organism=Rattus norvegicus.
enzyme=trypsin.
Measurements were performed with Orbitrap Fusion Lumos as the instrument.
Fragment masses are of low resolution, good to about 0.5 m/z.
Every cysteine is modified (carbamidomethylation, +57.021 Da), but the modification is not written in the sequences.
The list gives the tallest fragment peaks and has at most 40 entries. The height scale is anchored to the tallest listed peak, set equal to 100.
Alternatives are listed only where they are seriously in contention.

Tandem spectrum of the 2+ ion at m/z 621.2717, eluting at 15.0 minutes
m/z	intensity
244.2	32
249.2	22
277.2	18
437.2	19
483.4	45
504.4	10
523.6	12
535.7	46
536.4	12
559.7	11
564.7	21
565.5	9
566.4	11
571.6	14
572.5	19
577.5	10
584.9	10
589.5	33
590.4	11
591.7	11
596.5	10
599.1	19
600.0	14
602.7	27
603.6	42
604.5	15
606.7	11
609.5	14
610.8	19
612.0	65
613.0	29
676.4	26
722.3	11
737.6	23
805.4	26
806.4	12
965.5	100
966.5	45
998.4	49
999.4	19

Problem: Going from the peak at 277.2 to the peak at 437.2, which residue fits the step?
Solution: The residue matching the gap of 160.0 is cysteine (C) with carbamidomethylation, residue mass 160.0.

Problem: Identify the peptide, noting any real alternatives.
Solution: LYCESETDPK, almost certain, 99%

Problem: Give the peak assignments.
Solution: y(2) = 244.2, a(2) = 249.2, b(2) = 277.2, b(3) = 437.2, y(8)(2+) = 483.4, y(9)(2+) = 564.7, b(4) = 566.4, y(5) = 589.5, y(5)+i = 590.4, precursor-18(2+) = 612.0, y(6) = 676.4, y(7) = 805.4, y(7)+i = 806.4, y(8) = 965.5, y(8)+i = 966.5, b(8) = 998.4, b(8)+i = 999.4

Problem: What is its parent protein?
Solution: Isoleucine--tRNA ligase, mitochondrial (Iars2, A0A0G2K261), residues 806 to 815.

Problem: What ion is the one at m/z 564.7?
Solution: What appears at m/z 564.7 is y(9)(2+), namely the last 9 residues (YCESETDPK), charge 2+.